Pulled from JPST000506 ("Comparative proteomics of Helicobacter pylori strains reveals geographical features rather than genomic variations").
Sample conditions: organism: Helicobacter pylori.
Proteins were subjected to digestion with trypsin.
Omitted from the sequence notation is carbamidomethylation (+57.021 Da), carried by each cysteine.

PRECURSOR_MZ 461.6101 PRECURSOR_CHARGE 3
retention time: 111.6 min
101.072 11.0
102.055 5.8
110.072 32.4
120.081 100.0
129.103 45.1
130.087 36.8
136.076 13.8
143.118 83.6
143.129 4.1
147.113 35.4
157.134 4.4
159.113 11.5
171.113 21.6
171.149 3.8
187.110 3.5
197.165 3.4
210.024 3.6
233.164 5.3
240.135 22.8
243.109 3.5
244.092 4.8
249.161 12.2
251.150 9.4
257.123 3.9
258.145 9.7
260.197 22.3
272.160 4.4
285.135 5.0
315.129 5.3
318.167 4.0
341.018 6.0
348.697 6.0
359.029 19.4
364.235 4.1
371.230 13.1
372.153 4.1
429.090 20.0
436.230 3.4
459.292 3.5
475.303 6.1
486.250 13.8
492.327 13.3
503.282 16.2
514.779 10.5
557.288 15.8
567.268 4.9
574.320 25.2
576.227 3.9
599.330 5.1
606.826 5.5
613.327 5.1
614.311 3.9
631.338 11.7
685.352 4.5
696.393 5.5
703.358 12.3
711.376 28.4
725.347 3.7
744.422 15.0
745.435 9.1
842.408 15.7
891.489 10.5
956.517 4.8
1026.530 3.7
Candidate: KLIHFLQNELK
P(correct): 0.99
PTMs: none
Mass error: +0.2 ppm
Explained intensity: 48%
Precursor neutral mass: 1381.808 Da
Annotation:
- Q immonium, 101.072
- E immonium, 102.055
- H immonium, 110.072
- F immonium, 120.081
- y1-H2O, 129.103
- y1-NH3, 130.087
- y1, 147.113
- y2, 260.197
- internal LIH, 364.235
- y3-H2O, 371.230
- internal QNE, 372.153
- b4-NH3, 475.303
- y4-NH3, 486.250
- b4, 492.327
- y4, 503.282
- y8++, 514.779
- y5-H2O, 613.327
- y5-NH3, 614.311
- y5, 631.338
- y6, 744.422
- y7, 891.489